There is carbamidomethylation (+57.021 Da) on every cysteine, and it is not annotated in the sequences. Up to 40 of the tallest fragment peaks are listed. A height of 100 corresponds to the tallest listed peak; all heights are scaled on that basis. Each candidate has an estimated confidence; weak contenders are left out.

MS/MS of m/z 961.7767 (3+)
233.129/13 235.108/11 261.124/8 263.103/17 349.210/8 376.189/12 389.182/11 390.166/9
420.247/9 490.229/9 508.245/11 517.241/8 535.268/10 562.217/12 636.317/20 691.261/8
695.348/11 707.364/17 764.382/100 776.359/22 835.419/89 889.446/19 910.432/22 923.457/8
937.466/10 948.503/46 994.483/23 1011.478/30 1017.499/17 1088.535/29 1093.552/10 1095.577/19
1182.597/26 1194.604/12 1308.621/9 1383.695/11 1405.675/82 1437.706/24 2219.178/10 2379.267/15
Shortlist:
  DFIQKN(deam)YTPYEGDESFLAGATDATTK 0.85
  DFIQ(deam)KNYTPYEGDESFLAGATDATTK 0.05
The peaks do not settle the modification site.
Mods: deamidation on N6 | Calculated mass: 2882.3134 Da | Mass error: -1.8 ppm | Matched intensity: 60% | Backbone bonds with an ion: 14 of 25
Labelled peaks (top candidate):
y3 349.210
y4 420.247
y5 535.268
y6 636.317
y7 707.364
y8 764.382
y9 835.419
y10 948.503
y11 1095.577
y12 1182.597
b2 263.103
b3 376.189
b7 910.432
b8 1011.478
a2 235.108
internal PY-CO 233.129
internal PY 261.124
internal PYE 390.166
internal KN(deam)YT 508.245
internal PYEGD 562.217
internal PYEGDE 691.261

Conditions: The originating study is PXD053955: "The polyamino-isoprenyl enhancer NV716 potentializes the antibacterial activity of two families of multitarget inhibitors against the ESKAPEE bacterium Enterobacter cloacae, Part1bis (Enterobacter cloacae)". The sample originates from Enterobacter cloacae. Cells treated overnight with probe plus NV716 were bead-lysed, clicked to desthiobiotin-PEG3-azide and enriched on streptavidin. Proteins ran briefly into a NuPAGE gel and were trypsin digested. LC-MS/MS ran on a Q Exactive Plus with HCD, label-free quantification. Recorded for this sample: strain: ATCC 23355; material: cell lysate; extract: streptavidin enrichment of click-labelled proteins. Proteolysis: trypsin. The peptides were measured on Q Exactive Plus. Fragment m/z values are singly charged equivalents where a charge could be assigned, and as recorded otherwise.